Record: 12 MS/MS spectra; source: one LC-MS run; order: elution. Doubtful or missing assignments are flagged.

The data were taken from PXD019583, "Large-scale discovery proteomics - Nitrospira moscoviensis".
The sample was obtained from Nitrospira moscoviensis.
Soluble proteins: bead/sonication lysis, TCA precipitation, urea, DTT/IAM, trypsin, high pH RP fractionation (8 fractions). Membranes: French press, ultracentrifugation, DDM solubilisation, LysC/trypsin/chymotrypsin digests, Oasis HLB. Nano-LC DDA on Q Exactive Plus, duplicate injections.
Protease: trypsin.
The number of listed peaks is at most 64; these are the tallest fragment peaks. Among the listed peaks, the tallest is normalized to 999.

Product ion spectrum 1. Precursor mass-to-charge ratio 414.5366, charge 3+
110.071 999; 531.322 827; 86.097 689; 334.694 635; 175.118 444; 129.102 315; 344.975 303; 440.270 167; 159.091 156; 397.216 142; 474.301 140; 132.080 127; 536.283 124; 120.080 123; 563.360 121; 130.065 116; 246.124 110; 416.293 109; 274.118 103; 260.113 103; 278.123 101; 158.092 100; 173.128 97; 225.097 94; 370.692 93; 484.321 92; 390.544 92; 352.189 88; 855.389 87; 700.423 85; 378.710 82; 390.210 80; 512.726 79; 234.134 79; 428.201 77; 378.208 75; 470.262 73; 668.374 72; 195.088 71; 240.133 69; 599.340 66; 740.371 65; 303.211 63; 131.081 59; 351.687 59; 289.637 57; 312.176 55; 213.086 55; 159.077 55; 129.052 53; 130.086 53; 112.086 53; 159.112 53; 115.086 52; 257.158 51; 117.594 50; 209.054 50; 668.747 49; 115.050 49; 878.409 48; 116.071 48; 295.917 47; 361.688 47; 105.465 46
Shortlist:
* LSWDGQDHRK, 0.90
Monoisotopic mass: 1240.5949 Da
Precursor error: -5.6 ppm
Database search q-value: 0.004
Fragment matches: {"110.07": "immonium H", "86.10": "immonium L/I", "129.10": "y1-H2O", "440.27": "y3", "159.09": "immonium W", "173.13": "a2", "370.69": "y6++", "855.39": "y7", "512.73": "y8-NH3++", "428.20": "y7++", "740.37": "y6", "303.21": "y2", "130.09": "y1-NH3", "112.09": "immonium R-NH3", "361.69": "y6-H2O++"}

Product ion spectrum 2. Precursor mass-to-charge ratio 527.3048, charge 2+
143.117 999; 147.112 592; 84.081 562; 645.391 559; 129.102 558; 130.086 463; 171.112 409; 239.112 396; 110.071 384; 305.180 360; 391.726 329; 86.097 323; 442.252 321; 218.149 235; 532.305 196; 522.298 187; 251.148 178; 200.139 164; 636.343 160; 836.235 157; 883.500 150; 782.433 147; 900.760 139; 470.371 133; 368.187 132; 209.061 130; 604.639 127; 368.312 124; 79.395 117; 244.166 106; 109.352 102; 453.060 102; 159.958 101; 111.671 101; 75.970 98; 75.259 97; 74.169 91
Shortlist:
* AVTHLNISAK, 0.99
Monoisotopic mass: 1052.5978 Da
Precursor error: -2.7 ppm
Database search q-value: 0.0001
Fragment matches: {"143.12": "a2", "147.11": "y1", "84.08": "immonium K-NH3", "645.39": "y6", "129.10": "y1-H2O", "130.09": "y1-NH3", "171.11": "b2", "239.11": "int. TH", "110.07": "immonium H", "305.18": "y3", "391.73": "y7++", "86.10": "immonium L/I", "442.25": "y8++", "218.15": "y2", "532.31": "y5", "522.30": "b5", "251.15": "int. HL", "200.14": "y2-H2O", "636.34": "b6", "883.50": "y8", "244.17": "a3"}

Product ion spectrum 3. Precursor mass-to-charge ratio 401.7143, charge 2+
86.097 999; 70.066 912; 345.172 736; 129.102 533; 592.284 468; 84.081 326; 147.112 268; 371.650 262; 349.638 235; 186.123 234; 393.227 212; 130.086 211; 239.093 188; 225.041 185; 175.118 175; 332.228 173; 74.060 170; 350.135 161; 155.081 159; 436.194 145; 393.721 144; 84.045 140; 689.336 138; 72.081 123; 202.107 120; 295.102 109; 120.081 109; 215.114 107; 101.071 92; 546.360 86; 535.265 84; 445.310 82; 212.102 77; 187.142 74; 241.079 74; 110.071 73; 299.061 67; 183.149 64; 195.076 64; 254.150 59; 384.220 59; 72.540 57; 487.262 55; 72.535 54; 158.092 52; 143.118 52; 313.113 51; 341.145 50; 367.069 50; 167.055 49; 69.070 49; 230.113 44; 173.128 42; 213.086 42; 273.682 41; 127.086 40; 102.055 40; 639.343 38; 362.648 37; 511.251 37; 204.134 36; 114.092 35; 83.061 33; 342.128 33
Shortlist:
* IPGVTC(+57.02)R, 0.98
Monoisotopic mass: 801.4167 Da
Precursor error: -3.3 ppm
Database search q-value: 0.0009
Fragment matches: {"86.10": "immonium L/I", "70.07": "immonium P", "345.17": "y6++", "592.28": "y5", "175.12": "y1", "74.06": "immonium T", "155.08": "int. PG", "436.19": "y3", "689.34": "y6", "72.08": "immonium V", "535.27": "y4", "183.15": "a2", "254.15": "int. PGV", "158.09": "y1-NH3", "127.09": "int. PG-CO"}

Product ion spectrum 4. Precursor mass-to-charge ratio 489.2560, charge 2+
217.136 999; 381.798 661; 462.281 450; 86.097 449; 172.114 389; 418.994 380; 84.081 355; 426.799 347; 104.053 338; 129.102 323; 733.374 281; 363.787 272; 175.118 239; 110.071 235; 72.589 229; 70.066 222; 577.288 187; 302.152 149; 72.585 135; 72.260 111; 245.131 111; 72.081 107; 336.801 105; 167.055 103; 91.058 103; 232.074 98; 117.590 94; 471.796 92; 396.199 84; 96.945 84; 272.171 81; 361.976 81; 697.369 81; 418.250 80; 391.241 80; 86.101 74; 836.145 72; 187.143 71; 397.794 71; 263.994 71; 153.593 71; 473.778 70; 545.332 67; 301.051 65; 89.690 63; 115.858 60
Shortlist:
* MIGVTGTNGK, 0.90
Monoisotopic mass: 976.5012 Da
Precursor error: -3.8 ppm
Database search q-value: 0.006
Fragment matches: {"217.14": "a2", "86.10": "immonium L/I", "84.08": "immonium K-NH3", "104.05": "immonium M", "129.10": "y1-H2O", "733.37": "y8", "577.29": "y6", "302.15": "b3", "245.13": "b2", "72.08": "immonium V"}

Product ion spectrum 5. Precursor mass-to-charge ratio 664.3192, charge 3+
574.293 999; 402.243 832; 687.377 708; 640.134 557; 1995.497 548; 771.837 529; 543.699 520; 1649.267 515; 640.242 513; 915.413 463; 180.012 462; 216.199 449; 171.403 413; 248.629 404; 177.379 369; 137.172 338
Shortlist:
* LKAHDEQNAC(+57.02)HIGDQVR, 0.60
Fragment matches: {"574.29": "y5", "402.24": "y3", "687.38": "y6"}

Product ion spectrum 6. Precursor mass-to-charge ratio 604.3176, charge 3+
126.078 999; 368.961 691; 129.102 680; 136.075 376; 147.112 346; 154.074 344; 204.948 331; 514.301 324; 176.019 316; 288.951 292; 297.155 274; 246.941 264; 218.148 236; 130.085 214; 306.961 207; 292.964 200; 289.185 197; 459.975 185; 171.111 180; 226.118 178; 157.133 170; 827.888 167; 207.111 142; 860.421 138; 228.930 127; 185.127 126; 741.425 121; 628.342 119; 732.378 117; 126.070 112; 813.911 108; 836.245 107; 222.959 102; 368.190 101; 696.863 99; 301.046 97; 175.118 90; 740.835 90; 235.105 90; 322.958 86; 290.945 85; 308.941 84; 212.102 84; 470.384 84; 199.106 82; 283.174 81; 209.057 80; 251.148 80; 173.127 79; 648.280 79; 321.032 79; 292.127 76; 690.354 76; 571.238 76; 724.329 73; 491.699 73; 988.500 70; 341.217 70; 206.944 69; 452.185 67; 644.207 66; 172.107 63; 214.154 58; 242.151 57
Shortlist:
* LAYAYQLKGDRDQAAK, 0.99
Monoisotopic mass: 1809.9373 Da
Precursor error: -3.5 ppm
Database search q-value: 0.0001
Fragment matches: {"129.10": "y1-H2O", "136.08": "immonium Y", "147.11": "y1", "218.15": "y2", "130.09": "y1-NH3", "289.19": "y3", "157.13": "a2", "860.42": "y8", "185.13": "b2", "732.38": "y13++", "813.91": "y14++", "696.86": "y12++"}

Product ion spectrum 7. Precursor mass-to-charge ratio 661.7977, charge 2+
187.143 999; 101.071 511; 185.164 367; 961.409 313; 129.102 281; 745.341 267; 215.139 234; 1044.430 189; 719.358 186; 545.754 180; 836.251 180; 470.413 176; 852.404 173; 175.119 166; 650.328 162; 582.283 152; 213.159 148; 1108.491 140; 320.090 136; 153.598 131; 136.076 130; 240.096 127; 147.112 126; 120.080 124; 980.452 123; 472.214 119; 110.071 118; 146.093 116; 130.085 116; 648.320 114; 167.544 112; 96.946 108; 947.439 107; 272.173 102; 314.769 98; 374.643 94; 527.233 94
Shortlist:
* TLM(+15.99)SEYGSSGFK, 0.90
Monoisotopic mass: 1321.5860 Da
Precursor error: -3.9 ppm
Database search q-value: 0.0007
Fragment matches: {"187.14": "a2", "961.41": "y9", "129.10": "y1-H2O", "745.34": "y7", "215.14": "b2", "582.28": "y6", "136.08": "immonium Y", "147.11": "y1", "120.08": "immonium F", "472.21": "y9-H2O++", "130.09": "y1-NH3"}

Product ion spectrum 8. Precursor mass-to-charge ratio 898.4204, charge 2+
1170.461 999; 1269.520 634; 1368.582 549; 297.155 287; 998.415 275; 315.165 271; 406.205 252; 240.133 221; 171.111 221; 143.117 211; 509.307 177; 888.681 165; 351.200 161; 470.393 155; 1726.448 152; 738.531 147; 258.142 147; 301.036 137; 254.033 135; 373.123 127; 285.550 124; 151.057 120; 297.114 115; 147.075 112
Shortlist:
* GIGSIVVGDENYGEGSSR, 0.90
Monoisotopic mass: 1794.8384 Da
Precursor error: -6.8 ppm
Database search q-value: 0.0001
Fragment matches: {"1170.46": "y11", "1269.52": "y12", "1368.58": "y13", "297.16": "b4-H2O", "998.42": "y9", "315.17": "b4", "406.21": "y4", "240.13": "int. IGS-H2O", "171.11": "b2", "143.12": "a2", "509.31": "b6-H2O", "258.14": "int. IGS"}

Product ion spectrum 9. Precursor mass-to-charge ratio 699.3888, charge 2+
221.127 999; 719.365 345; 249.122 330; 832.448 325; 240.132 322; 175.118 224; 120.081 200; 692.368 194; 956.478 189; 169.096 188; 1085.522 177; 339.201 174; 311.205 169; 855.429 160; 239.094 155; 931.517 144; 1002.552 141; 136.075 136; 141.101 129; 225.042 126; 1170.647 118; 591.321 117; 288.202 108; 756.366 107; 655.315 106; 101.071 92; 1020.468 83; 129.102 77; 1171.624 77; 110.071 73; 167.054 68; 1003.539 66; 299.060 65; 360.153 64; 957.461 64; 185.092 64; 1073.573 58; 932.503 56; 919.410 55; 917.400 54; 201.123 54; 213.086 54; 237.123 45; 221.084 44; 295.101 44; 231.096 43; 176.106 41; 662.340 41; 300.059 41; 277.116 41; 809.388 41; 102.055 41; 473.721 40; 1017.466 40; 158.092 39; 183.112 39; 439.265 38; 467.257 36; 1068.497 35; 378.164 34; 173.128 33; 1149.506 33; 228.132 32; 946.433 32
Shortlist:
* AGVPAAVIGTVTGER, 0.99
Monoisotopic mass: 1396.7674 Da
Precursor error: -3.1 ppm
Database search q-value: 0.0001
Fragment matches: {"719.37": "y7", "832.45": "y8", "240.13": "int. PAA", "175.12": "y1", "339.20": "int. VPAA", "931.52": "y9", "1002.55": "y10", "1170.65": "y12", "101.07": "a2", "662.34": "y6", "102.06": "immonium E", "158.09": "y1-NH3", "439.27": "a6", "467.26": "b6", "228.13": "b3"}

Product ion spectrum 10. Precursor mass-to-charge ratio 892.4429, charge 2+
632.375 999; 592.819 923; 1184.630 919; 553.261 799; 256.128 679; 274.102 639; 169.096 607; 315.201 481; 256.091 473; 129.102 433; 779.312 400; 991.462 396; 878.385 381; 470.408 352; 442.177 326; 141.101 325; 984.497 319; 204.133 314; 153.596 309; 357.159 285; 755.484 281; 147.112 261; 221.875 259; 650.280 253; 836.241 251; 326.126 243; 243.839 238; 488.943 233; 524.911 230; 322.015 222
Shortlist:
* ASDAPASPPTAADPFAIGK, 0.90
Monoisotopic mass: 1782.8788 Da
Precursor error: -4.2 ppm
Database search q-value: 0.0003
Fragment matches: {"632.38": "y6", "592.82": "y12++", "1184.63": "y12", "553.26": "int. PPTAAD", "256.13": "int. PAS", "274.10": "b3", "256.09": "b3-H2O", "129.10": "y1-H2O", "204.13": "y2", "147.11": "y1"}

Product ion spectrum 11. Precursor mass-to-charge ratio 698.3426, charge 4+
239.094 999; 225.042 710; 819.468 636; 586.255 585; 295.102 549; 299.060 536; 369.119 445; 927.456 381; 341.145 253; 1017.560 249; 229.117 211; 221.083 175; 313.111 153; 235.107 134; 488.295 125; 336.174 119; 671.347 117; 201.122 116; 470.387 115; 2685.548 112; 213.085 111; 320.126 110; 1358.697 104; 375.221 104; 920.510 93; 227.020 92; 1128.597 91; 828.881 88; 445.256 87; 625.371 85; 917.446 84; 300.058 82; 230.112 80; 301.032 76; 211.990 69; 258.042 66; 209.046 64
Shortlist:
* QRGEDIIDFGMGNPDQPTPPHIVEK, 0.90
Monoisotopic mass: 2789.3443 Da
Precursor error: -1.1 ppm
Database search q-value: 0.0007
Fragment matches: {"819.47": "y7", "586.26": "b5", "927.46": "b8", "341.15": "int. PDQ", "1017.56": "y9", "375.22": "y3", "920.51": "y8", "1128.60": "y10-NH3", "445.26": "int. PPHI", "625.37": "y5"}

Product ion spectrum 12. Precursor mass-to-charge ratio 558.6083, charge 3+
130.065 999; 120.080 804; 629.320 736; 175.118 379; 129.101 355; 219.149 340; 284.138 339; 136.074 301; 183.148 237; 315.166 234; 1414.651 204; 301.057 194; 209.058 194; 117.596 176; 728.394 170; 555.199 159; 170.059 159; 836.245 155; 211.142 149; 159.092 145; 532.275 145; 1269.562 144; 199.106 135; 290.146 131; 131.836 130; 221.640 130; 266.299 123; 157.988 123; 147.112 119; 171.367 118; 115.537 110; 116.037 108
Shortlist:
* FVPWEDATVPIEDR, 0.90
Monoisotopic mass: 1672.8097 Da
Precursor error: -3.9 ppm
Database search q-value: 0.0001
Fragment matches: {"120.08": "immonium F", "629.32": "y5", "175.12": "y1", "219.15": "a2", "315.17": "y5++", "728.39": "y6", "159.09": "immonium W", "532.28": "y4", "290.15": "y2"}